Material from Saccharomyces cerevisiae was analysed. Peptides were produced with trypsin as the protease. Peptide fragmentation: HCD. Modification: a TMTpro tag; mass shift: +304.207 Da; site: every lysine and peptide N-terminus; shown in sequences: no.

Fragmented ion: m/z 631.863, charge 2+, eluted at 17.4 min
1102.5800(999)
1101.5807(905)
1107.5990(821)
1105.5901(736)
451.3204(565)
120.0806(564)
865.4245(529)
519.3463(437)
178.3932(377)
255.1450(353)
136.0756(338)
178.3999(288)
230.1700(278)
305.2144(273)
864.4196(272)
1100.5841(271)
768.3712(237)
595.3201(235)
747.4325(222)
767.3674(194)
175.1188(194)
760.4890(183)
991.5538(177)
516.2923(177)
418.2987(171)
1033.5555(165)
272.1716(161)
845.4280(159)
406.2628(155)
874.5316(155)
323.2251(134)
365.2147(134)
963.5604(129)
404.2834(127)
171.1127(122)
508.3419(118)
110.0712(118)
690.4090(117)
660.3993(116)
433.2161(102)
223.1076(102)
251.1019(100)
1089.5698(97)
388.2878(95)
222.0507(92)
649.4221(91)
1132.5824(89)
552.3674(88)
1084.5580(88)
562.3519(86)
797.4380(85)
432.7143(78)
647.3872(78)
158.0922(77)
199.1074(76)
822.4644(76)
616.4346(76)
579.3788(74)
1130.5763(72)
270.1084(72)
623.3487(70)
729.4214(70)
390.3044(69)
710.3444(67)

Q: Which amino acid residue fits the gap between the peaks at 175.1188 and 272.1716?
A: The separation is 97.0528, consistent with proline (P) at residue mass 97.0528.

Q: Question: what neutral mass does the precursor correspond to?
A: The calculation (m/z − 1.00728) × 2 returns 1261.711 Da.

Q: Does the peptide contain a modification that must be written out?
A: No modification to report.

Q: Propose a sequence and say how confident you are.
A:
1) LQNSPFPR: very likely

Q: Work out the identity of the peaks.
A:
120.08	imm(F)
158.09	y1-NH3
175.12	y1
255.15	y2-NH3
272.17	y2
305.21	whole tag
390.30	a1
418.30	b1
516.29	y4
623.35	p-NH3(2+)
660.40	b3
729.42	b4-H2O
747.43	b4
845.43	y7
963.56	a6
991.55	b6